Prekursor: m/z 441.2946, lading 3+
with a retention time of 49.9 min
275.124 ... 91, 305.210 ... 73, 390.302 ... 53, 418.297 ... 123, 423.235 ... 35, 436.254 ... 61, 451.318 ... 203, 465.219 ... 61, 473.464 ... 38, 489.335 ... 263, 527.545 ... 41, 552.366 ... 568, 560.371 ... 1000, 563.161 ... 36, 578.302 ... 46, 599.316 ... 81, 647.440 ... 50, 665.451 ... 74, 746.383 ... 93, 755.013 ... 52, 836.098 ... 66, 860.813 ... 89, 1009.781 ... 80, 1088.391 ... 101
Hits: {"(+304.21)-IAAPLTK(+304.21)": "50%", "(+304.21)-LAAPLTK(+304.21)": "50%"}
I/L variants: identical fragment masses.
Interpreted peaks (top candidate): 390.30 (a1) | 418.30 (b1) | 451.32 (y1) | 489.34 (b2) | 552.37 (y2) | 560.37 (b3) | 647.44 (y3-H2O) | 665.45 (y3)

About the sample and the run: Sample from Homo sapiens. The sample: run type: fraction series; extract: whole proteome (no phospho-enrichment); tmt channels: vehicle (DMSO) or ALK inhibitor (AL1), monoculture or coculture with fibroblasts, 4 replicates each; fraction: 24. The proteins had been digested by trypsin. The experiment used Q Exactive as its mass spectrometer.